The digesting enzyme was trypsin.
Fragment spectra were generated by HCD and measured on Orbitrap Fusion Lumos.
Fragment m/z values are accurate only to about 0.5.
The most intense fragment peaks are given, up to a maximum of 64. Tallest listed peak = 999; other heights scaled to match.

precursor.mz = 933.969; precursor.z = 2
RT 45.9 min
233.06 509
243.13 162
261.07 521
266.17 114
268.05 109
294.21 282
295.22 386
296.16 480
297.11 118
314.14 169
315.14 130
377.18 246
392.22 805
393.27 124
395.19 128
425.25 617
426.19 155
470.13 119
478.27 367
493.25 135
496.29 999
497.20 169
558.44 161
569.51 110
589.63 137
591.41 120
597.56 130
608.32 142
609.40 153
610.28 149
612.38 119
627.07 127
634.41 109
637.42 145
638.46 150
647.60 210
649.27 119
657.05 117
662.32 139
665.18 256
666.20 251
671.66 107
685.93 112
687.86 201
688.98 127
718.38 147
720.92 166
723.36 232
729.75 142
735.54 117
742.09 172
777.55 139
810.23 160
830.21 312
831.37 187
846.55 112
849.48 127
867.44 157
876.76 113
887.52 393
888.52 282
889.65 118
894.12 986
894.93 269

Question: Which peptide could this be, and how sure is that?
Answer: (pyro)-QALEALGGPC(cam)PPVTTPYI
Posterior probability: 0.99

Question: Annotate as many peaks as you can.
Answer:
  295.22 y2
  296.16 b3
  392.22 y3
  393.27 y3 13C
  425.25 b4
  426.19 b4 13C
  478.27 b5-H2O
  493.25 y4
  496.29 b5
  497.20 b5 13C
  591.41 b6-H2O
  609.40 b6
  638.46 a7
  649.27 b7-NH3
  723.36 b8
  887.52 y8
  888.52 y8 13C

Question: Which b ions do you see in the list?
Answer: b3, b4, b5, b6 and b8.

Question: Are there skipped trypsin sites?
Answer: None.